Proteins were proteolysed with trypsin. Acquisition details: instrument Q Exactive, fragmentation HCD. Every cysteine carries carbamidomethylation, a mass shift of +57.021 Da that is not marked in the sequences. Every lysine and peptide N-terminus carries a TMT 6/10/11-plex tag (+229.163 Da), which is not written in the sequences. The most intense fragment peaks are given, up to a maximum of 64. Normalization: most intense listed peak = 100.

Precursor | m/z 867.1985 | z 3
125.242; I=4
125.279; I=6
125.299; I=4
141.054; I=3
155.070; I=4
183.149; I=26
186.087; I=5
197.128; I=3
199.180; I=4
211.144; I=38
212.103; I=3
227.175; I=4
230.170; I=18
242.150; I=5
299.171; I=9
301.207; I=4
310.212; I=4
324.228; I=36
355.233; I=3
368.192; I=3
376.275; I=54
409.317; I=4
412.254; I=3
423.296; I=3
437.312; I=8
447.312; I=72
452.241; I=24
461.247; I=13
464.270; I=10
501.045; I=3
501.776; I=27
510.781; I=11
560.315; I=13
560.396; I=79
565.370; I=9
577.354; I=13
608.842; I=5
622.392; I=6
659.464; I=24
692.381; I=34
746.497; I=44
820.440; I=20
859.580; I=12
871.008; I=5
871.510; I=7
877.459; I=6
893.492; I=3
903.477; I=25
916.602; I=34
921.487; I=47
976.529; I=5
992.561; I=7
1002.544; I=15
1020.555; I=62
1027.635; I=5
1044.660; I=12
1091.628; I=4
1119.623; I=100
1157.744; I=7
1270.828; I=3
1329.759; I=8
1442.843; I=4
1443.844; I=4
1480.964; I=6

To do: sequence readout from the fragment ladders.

The precursor's neutral mass is 2598.574 Da, given m/z 867.1985 and charge 3+.

y series, reading in from the C-terminus, initial value water plus a proton (19.018):
y1 376.275: +357.257 = K(+229.16)
y2 447.312: +71.037 = A
y3 560.396: +113.084 = L/I
y4 659.464: +99.068 = V
y5 746.497: +87.033 = S
y6 859.580: +113.083 = L/I
y7 916.602: +57.022 = G
y8 1044.660: +128.058 = Q
y9 1157.744: +113.084 = L/I
y10 1270.828: +113.084 = L/I
y12 1480.964: +210.136 = maybe L/I + P; order not shown
Going from the last y ion to the whole peptide (MH+): 1118.62 = residues not identified by this step

b series, N-terminal residue first, counted from a proton (1.007):
b1 301.207: +300.200 = A with the terminal +229.16
b2 464.270: +163.063 = Y
b3 577.354: +113.084 = L/I
b4 692.381: +115.027 = D
b5 820.440: +128.059 = Q
b6 921.487: +101.047 = T
b7 1020.555: +99.068 = V
b8 1119.623: +99.068 = V
b10 1329.759: +210.136 = maybe L/I + P; order not shown
b11 1442.843: +113.084 = L/I

Combined: AYLDQTVV[210.136]LLQGLSVLAK. These steps give only the mass of each gap. I and L are not distinguished.

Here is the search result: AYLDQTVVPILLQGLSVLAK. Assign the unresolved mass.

210.136: PI, 210.137 by calculation
Its calculated mass is 2598.577 Da, and the precursor gives 2598.574.

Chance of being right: 99%
Ions assigned: 376.275 = y1, 447.312 = y2, 560.396 = y3, 659.464 = y4, 746.497 = y5, 859.580 = y6, 916.602 = y7, 1044.660 = y8, 1157.744 = y9, 1270.828 = y10, 1480.964 = y12, 301.207 = b1, 464.270 = b2, 577.354 = b3, 692.381 = b4, 820.440 = b5, 921.487 = b6, 1020.555 = b7, 1119.623 = b8, 1329.759 = b10, 1442.843 = b11, 1027.635 = y8-NH3, 903.477 = b6-H2O, 1002.544 = b7-H2O, 893.492 = a6, 992.561 = a7, 1091.628 = a8, 183.149 = internal-PI-CO, 186.087 = internal-QG, 197.128 = internal-VP, 199.180 = internal-IL-CO, 211.144 = internal-PI, 227.175 = internal-IL, 242.150 = internal-LQ, 299.171 = internal-LQG, 310.212 = internal-VPI, 324.228 = internal-PIL, 355.233 = internal-LLQ, 412.254 = internal-LLQG, 423.296 = internal-VPIL, 437.312 = internal-PILL, 565.370 = internal-PILLQ, 622.392 = internal-PILLQG, 230.170 = intact tag, 1443.844 = b11 isotope